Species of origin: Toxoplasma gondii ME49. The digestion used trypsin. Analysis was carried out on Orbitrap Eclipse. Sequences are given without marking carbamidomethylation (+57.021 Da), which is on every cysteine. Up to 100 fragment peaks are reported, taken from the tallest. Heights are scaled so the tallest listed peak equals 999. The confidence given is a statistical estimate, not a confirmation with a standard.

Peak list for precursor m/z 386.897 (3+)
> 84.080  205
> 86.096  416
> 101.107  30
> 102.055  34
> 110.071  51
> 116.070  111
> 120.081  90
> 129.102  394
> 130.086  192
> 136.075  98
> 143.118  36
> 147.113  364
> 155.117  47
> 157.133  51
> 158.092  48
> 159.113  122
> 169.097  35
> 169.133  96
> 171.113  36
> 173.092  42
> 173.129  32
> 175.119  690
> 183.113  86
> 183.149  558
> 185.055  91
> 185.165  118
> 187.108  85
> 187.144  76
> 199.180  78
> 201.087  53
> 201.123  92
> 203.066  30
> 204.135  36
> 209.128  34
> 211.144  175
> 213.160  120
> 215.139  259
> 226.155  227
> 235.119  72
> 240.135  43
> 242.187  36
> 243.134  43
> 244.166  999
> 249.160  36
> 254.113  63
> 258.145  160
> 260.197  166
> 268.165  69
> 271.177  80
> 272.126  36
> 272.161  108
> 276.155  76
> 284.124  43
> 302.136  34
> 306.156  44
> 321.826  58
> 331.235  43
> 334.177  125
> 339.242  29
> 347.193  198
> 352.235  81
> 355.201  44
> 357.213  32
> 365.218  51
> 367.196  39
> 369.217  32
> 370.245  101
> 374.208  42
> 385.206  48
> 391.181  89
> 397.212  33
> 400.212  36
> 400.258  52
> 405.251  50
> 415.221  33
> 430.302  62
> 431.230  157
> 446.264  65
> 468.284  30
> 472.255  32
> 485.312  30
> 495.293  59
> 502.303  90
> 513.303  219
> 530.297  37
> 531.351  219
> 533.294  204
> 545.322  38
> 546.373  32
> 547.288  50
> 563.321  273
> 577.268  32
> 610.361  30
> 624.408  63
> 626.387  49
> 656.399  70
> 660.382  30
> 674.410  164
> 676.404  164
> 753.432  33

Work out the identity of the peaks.
imm(K-NH3) at 84.080, imm(L/I) at 86.096, a1 at 101.107, imm(E) at 102.055, y1-H2O at 129.102, y1-NH3 at 130.086, y1 at 147.113, b2-NH3 at 209.128, b2 at 226.155, internal PSS-H2O at 254.113, y2-H2O at 258.145, internal PSS at 272.126, y2 at 276.155, y3 at 347.193, b7^2 at 357.213, internal PSSL at 385.206, y4 at 446.264, a5 at 485.312, b5-H2O at 495.293, b5 at 513.303, y5 at 533.294, b6 at 626.387

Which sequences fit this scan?
KPSSLLSVAEK - near certain

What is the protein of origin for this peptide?
Aquarius, putative (TGME49_314410, S8G2P7), residues 448 to 458.

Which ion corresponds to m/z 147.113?
The peak at m/z 147.113 is the ion y1, which here means the last residue (K), charge 1+.

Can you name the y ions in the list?
y1, y2, y3, y4 and y5.

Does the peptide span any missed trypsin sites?
No missed sites.